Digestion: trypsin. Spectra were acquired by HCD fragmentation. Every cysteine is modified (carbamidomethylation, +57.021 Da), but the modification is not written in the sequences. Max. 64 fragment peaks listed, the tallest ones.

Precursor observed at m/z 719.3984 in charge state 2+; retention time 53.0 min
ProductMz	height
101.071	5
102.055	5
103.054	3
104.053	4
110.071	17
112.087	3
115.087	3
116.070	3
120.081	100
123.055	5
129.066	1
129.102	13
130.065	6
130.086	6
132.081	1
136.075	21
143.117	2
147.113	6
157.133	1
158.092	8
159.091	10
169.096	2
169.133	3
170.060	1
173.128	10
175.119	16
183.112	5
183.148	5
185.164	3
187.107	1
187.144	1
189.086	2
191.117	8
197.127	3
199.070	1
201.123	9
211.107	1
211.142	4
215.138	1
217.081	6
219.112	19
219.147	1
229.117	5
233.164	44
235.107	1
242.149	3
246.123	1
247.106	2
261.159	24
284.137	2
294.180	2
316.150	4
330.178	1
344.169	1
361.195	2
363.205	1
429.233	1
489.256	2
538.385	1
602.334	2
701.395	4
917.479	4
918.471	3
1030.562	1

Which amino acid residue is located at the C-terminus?
Arginine (R)

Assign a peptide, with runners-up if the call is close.
1. FLFLSEVLQWR	almost certain, 99%

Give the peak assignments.
101.071 is immonium Q, 102.055 is immonium E, 112.087 is immonium R-NH3, 120.081 is immonium F, 158.092 is y1-NH3, 159.091 is immonium W, 173.128 is internal-LS-CO, 175.119 is y1, 183.112 is internal-LS-H2O, 189.086 is internal-SE-CO, 199.070 is internal-SE-H2O, 201.123 is internal-LS, 211.107 is internal-EV-H2O, 217.081 is internal-SE, 229.117 is internal-EV, 233.164 is a2, 242.149 is internal-LQ, 261.159 is b2, 316.150 is internal-SEV, 344.169 is y2-NH3, 361.195 is y2, 429.233 is internal-LSEV, 489.256 is y3, 602.334 is y4, 701.395 is y5, 917.479 is y7, 1030.562 is y8